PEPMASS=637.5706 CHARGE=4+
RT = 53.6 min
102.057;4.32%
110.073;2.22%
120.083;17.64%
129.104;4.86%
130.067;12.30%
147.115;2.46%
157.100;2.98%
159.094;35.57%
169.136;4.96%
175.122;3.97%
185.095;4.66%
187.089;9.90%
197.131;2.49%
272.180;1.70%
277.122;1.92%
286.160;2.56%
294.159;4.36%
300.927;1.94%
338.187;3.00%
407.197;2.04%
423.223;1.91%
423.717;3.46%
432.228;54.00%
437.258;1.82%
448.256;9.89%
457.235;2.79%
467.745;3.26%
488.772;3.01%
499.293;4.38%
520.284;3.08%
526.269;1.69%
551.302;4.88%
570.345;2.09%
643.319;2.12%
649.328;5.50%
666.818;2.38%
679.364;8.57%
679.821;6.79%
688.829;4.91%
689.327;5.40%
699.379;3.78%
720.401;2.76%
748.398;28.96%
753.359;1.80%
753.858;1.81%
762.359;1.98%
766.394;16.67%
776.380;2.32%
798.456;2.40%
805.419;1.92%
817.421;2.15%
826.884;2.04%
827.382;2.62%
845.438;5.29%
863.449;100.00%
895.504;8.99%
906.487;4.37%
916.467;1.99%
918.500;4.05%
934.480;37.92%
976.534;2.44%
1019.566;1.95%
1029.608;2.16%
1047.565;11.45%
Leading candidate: VGHIGM(ox)YRDETTFEPVEYFIK
Est. probability: 0.90
Mods: oxidation on M6
Calculated monoisotopic mass: 2546.2152 Da
Precursor error: +15.0 ppm
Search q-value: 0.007
Protein match: Uracil phosphoribosyltransferase (upp, A0A2X0SG18)
Protein's organism: Brochothrix thermosphacta
Interpreted peaks:
immonium E 102.057
immonium H 110.073
immonium F 120.083
a2 129.104
y1 147.115
b2 157.100
b3 294.159
y7 2+ 448.256
b12-H2O 2+ 679.821
b12 2+ 688.829
b12 2+ isotope 689.327
y5 699.379
b13-H2O 2+ 753.359
b13-H2O 2+ isotope 753.858
b13 2+ 762.359
y6 798.456
b14 2+ 826.884
b14 2+ isotope 827.382
y7 895.504
Probably mixed in: KYDIEVWIPSQNVYR, 3+, precursor 637.34. Ions: y1 175.122, y2 338.187, b3 407.197, y3 437.258, b4 520.284, y4 551.302, b5 649.328, y5 679.364, b6 748.398, y6 766.394, y7 863.449, b7 934.480, y8 976.534, b8 1047.565

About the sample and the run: Sample details: material: bacterial cells; medium: meat simulation medium; time: exponential growth phase. Digestion of the proteins employed trypsin. The mass spectrometer used was Q Exactive HF-X, with HCD as the fragmentation method.